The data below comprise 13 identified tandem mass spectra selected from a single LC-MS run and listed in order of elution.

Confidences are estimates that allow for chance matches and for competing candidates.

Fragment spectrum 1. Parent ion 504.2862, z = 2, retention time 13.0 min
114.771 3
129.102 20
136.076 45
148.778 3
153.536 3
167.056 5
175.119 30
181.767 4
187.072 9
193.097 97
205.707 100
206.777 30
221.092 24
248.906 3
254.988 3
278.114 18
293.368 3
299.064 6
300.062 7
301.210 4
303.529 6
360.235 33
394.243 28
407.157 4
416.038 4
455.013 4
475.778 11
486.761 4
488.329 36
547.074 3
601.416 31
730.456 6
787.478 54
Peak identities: immonium Y (136.076) | y1 (175.119) | int. GE (187.072) | a2 (193.097) | b2 (221.092) | b3 (278.114) | y5^2 (301.210) | y3 (360.235) | y7^2 (394.243) | b4 (407.157) | y8^2 (475.778) | y4 (488.329) | y5 (601.416) | y6 (730.456) | y7 (787.478)
Candidate: GYGELKGKR (99%)
Protein: tRNA-splicing endonuclease (endA, Q8U429)

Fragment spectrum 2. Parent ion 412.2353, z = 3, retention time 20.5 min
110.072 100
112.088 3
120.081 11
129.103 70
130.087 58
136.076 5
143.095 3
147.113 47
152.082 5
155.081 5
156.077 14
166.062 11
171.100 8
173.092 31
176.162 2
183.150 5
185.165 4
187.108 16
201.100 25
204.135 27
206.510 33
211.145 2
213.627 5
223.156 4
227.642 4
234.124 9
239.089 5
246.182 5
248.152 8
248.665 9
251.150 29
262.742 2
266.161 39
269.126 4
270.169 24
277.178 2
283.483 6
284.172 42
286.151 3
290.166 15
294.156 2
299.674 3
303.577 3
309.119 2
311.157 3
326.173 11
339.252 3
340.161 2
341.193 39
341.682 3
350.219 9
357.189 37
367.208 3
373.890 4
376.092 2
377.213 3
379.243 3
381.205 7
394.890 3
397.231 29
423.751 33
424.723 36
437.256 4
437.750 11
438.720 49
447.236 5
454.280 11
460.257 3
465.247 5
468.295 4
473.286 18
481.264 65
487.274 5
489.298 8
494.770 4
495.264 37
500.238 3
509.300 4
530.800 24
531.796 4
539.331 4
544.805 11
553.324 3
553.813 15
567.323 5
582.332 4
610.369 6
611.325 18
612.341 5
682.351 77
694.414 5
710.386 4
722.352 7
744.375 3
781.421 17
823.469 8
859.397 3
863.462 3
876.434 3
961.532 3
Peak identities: immonium R-NH3 (112.088) | y1-H2O (129.103) | y1-NH3 (130.087) | immonium Y (136.076) | y1 (147.113) | y2 (246.182) | b6^2 (357.189) | b3-H2O (367.208) | y9^3 (373.890) | b7^2 (438.720) | b8^2 (495.264) | b7 (876.434)
Candidate: DLRDRGYIVK (99%)
Protein: tRNA-splicing endonuclease (endA, Q8U429)

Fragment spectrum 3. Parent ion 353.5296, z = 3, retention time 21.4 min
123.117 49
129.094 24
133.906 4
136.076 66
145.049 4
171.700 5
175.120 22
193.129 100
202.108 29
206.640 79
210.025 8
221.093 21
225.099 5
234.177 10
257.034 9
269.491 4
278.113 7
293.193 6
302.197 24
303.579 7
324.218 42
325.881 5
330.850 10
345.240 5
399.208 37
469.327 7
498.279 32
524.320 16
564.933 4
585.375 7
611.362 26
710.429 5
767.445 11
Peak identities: immonium Y (136.076) | y1 (175.120) | int. GYG (278.113) | y3 (399.208) | y4 (498.279) | y5 (611.362) | y6 (710.429) | y7 (767.445)
Candidate: AGYGVIVSHR (99%)
Protein: Enolase (eno, Q8U477)

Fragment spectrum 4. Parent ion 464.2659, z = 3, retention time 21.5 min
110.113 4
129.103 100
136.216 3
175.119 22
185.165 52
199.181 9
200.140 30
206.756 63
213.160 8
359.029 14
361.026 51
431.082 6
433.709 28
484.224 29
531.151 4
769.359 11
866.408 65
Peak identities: y1 (175.119) | a2 (185.165) | int. AK (200.140) | b2 (213.160) | y8^2 (433.709) | y4 (484.224) | y7 (769.359) | y8 (866.408)
Candidate: VLIAKPGLDGHDR (90%)
Protein: Methylmalonyl-CoAmutase, subunit alpha (PF1946, Q8TZP1)

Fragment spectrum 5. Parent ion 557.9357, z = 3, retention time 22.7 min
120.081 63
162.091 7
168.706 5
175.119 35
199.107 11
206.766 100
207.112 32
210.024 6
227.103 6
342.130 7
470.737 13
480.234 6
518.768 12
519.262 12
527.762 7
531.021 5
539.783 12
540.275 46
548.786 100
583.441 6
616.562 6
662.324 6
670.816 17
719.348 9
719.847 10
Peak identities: immonium F (120.081) | y1 (175.119) | int. PE-CO (199.107) | a2 (207.112) | int. PE (227.103) | int. PED (342.130) | y8-H2O^2 (539.783) | y8-NH3^2 (540.275) | y8^2 (548.786) | y10^2 (670.816) | y11^2 (719.348) | y11^2+i (719.847)
Candidate: FSPEDPYGEYRRR (90%)
Protein: Ribosome biogenesis protein Nop10 (nop10, Q8U1R4)

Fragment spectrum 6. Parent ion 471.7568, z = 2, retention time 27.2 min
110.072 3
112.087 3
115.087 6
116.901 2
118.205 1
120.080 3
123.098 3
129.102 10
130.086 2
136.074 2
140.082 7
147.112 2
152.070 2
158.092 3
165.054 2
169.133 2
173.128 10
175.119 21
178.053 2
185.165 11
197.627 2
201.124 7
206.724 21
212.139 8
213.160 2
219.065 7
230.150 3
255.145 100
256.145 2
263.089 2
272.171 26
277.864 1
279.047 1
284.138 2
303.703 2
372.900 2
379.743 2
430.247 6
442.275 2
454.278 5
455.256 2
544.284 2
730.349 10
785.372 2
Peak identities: y1-H2O (129.102) | y1-NH3 (130.086) | y1 (147.112) | a2 (185.165) | b2 (213.160) | y3 (430.247) | y4 (544.284) | y6 (730.349)
Candidate: VLGENPWK (90%)
Protein: ABC transporter (ATP-binding protein) (PF0881, Q8U2F5)

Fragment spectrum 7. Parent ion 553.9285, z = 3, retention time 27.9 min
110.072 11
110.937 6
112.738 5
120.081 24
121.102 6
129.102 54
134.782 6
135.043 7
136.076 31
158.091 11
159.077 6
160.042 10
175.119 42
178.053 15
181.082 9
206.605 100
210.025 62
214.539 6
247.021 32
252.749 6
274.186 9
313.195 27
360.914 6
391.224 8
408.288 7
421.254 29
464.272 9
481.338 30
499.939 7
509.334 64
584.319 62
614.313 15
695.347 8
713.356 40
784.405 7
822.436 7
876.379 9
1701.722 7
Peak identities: immonium F (120.081) | immonium Y (136.076) | y1-NH3 (158.091) | y1 (175.119) | y2 (274.186) | y3 (421.254) | y4 (584.319) | b6 (614.313) | y5-H2O (695.347) | y5 (713.356) | b8 (876.379)
Candidate: KAIGEDM(+15.99)DAEYFVR (99%)
Protein: Thermostable carboxypeptidase 1 (PF0456, Q8U3L0)

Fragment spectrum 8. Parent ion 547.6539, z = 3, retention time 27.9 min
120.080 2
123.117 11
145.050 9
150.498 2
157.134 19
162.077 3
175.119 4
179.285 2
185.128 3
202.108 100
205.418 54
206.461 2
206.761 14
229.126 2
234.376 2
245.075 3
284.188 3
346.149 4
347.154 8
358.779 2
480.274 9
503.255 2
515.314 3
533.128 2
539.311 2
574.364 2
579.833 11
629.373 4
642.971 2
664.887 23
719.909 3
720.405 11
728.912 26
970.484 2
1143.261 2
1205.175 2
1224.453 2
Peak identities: a2 (157.134) | y1 (175.119) | b2 (185.128) | y9^2 (515.314) | y5 (574.364) | y10^2 (579.833) | y11^2 (629.373) | y12^2 (664.887) | y13-H2O^2 (719.909) | y13-NH3^2 (720.405) | y13^2 (728.912)
Candidate: ALQAVEIARDTGKIR (99%)
Protein: Large ribosomal subunit protein eL8 (rpl7ae, Q8U160)

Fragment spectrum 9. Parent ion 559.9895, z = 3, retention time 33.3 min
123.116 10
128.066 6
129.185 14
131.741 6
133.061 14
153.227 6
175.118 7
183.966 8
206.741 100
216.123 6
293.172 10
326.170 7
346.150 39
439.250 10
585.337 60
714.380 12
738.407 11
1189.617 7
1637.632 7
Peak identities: y1 (175.118) | y5^2 (293.172) | int. PVE (326.170) | y5 (585.337) | y6 (714.380) | b7 (738.407)
Candidate: INGKPVEIIEPEIAR (90%)
Protein: Small ribosomal subunit protein uS9 (rps9, Q8U0E7)

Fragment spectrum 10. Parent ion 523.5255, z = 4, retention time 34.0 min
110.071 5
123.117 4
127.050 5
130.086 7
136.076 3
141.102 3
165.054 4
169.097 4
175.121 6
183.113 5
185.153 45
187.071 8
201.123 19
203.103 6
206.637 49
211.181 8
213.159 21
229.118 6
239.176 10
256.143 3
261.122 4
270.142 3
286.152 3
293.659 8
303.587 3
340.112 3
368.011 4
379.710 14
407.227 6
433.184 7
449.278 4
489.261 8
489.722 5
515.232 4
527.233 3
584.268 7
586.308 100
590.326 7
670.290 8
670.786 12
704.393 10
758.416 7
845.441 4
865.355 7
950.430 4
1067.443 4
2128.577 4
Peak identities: immonium H (110.071) | immonium Y (136.076) | y1 (175.121) | b2 (213.159) | y2-NH3 (286.152) | y4^2 (293.659) | y3 (489.261) | y4 (586.308)
Candidate: IVTTPYEHHSNLLPWQR (90%)
Protein: cysteine desulfurase (PF0164, Q8U4C4)

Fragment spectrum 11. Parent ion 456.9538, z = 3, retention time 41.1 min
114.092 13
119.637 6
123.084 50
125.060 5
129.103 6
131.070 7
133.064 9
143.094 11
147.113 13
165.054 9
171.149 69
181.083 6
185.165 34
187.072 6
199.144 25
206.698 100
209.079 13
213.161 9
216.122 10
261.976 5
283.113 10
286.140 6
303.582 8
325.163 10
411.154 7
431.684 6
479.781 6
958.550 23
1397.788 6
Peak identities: y1-H2O (129.103) | y1 (147.113) | a2 (171.149) | b2 (199.144) | int. GEV (286.140) | y9^2 (479.781) | y9 (958.550)
Candidate: VVVLGEVLKDAVK (90%)
Protein: DNA polymerase sliding clamp (pcn, O73947)

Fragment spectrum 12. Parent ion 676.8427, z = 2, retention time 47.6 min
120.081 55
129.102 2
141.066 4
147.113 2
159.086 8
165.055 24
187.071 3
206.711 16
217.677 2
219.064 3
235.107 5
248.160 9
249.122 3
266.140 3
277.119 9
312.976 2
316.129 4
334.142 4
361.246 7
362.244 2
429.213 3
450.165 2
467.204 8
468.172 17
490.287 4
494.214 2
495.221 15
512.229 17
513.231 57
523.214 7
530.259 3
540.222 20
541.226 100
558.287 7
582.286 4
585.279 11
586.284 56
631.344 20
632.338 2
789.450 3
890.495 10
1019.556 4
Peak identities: immonium F (120.081) | y1-H2O (129.102) | y1 (147.113) | b2 (187.071) | y2 (248.160) | b3-H2O (316.129) | b3 (334.142) | y3 (361.246) | y4 (490.287) | y6 (789.450) | y7 (890.495)
Candidate: ADFETLWELTK (99%)
Protein: ASCH domain-containing protein (PF1155, Q8U1Q0)

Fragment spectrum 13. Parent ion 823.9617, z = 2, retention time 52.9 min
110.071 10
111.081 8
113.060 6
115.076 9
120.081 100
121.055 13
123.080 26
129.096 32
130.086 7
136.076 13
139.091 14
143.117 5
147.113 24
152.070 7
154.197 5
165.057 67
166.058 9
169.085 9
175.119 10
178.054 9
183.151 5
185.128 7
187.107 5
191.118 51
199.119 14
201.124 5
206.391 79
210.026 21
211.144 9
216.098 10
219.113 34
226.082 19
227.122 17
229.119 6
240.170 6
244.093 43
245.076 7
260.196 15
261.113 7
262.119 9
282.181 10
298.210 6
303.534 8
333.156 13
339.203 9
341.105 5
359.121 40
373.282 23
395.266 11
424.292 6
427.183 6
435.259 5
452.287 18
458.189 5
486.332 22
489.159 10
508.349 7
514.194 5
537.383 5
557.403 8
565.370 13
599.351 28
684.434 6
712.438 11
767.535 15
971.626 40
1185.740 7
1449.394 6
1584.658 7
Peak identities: immonium F (120.081) | y1-NH3 (130.086) | y1 (147.113) | a2 (191.118) | b2 (219.113) | y2 (260.196) | int. PLA (282.181) | b3 (333.156) | int. GPLA (339.203) | int. NED (359.121) | y3 (373.282) | int. PLAL (395.266) | int. NEDV (458.189) | int. PLALL (508.349) | y5 (557.403) | y7 (767.535) | y9 (971.626)
Candidate: AFNEDVFGPLALLIK (99%)
Protein: NADP-dependent glyceraldehyde-3-phosphate dehydrogenase (PFDSM3638_03760, A0A5C0XP32)

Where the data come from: The analysed material came from Pyrococcus furiosus. His-tag pulldown on MagneHis beads from lysed cells, acetone precipitation, SDS-PAGE with 23 gel slices, in-gel trypsin digestion, C18 nanoLC, Q Exactive HF DDA Top30; Mascot-merged results per lane. The sample: strain: HisOnly; material: His-tag affinity eluate from cell lysate; genotype: plasmid expressing 6xHis-tag only; treatment: pulldown bait: His-tag only (control); time: 12 hours growth; medium: half-strength SME with yeast extract, peptone, pyruvate; setting: 95 °C, anaerobic. Digest: trypsin. Data acquired on Q Exactive HF.